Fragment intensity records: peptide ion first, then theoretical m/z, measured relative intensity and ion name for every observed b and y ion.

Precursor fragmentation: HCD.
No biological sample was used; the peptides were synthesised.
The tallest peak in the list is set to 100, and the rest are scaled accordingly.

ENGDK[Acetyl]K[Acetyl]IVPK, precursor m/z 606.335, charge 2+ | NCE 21
147.113 5 y1
244.093 6 b2
244.166 100 y2
343.234 31 y3
398.768 1 y6++
416.141 1 b4
456.318 7 y4
484.792 7 y8++
541.814 5 y9++
586.247 1 b5
626.424 12 y5
756.352 1 b6
796.529 7 y6
869.436 5 b7

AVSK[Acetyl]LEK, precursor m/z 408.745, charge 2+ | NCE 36
147.113 26 y1
171.113 20 b2
258.145 100 b3
276.155 17 y2
389.239 32 y3
559.345 12 y4
646.377 68 y5
745.445 5 y6

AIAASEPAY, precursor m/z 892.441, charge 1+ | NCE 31
182.081 6 y1
185.128 20 b2
253.118 20 y2
256.166 47 b3
327.203 13 b4
350.171 100 y3
414.235 6 b5
479.214 3 y4
543.277 4 b6
640.330 2 b7
711.367 1 b8

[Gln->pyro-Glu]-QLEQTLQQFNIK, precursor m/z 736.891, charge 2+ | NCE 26
147.113 30 y1
225.123 15 b2
260.197 20 y2
354.166 25 b3
374.240 33 y3
445.758 2 y7++
482.225 17 b4
496.282 5 y8++
521.308 44 y4
560.311 10 y9++
583.272 57 b5
624.833 4 y10++
649.367 58 y5
696.356 10 b6
777.425 100 y6
824.415 3 b7
890.509 58 y7
952.473 8 b8
991.557 60 y8
1099.542 10 b9
1119.616 8 y9
1326.669 10 b11